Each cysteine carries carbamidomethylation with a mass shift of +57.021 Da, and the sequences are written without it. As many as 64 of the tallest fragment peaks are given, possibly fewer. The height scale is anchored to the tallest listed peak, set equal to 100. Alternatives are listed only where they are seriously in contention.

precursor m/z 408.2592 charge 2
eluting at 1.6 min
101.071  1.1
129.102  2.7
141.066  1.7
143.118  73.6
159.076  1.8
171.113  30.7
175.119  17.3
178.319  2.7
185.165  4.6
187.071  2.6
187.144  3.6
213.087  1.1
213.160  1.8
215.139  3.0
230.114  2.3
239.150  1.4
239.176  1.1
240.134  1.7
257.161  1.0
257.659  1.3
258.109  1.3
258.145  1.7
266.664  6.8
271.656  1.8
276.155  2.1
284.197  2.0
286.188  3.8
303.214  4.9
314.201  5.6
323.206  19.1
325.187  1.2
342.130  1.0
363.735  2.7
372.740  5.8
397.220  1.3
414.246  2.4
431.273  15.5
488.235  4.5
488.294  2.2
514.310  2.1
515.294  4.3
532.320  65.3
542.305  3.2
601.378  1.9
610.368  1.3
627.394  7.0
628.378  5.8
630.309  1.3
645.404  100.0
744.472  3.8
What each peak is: [(101.071, "imm Q"), (143.118, "a2"), (171.113, "b2"), (175.119, "y1"), (185.165, "internal-VL-28"), (187.144, "internal-LT-28"), (213.160, "internal-VL"), (215.139, "internal-LT"), (230.114, "internal-TQ"), (257.161, "internal-QK"), (257.659, "y4-18^2+"), (266.664, "y4^2+"), (284.197, "b3"), (286.188, "y2-17"), (303.214, "y2"), (314.201, "y5-18^2+"), (323.206, "y5^2+"), (363.735, "y6-18^2+"), (372.740, "y6^2+"), (414.246, "y3-17"), (431.273, "y3"), (514.310, "y4-18"), (515.294, "y4-17"), (532.320, "y4"), (627.394, "y5-18"), (628.378, "y5-17"), (645.404, "y5"), (744.472, "y6")]
Possible peptides:
1. AVLTQKR 99%
Elemental formula: C35H66N12O10 | Intensity explained: 91% | Bonds covered: 6 of 6 | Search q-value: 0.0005 | Organism: Homo sapiens | Stretches of unproven order: none

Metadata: The biological material was derived from Homo sapiens. Experimental condition: method: Orbitrap Fusion Lumos, trypsin digest, EThcD. The digesting enzyme was trypsin. The technique used to fragment the peptides was HCD.